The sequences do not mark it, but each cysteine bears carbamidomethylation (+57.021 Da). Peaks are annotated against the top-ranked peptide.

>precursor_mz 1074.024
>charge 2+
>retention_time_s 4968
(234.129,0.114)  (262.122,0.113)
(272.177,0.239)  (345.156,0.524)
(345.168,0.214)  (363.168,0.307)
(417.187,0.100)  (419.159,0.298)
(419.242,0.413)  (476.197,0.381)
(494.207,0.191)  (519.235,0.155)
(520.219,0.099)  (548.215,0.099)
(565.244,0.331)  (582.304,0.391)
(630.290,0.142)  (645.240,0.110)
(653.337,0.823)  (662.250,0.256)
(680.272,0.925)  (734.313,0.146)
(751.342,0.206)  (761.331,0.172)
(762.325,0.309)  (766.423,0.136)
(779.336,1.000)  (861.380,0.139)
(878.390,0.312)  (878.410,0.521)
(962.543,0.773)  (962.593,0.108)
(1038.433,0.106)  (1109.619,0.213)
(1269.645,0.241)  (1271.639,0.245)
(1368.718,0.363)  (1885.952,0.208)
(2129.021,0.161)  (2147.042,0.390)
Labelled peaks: no ion series assigned
Possible peptides: not identified

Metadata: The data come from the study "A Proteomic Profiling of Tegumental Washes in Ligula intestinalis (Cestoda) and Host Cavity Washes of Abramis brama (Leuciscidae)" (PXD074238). Sample conditions: extract: PBS wash with protease inhibitors. The proteins were cleaved with trypsin. The mass spectrometer was timsTOF Pro.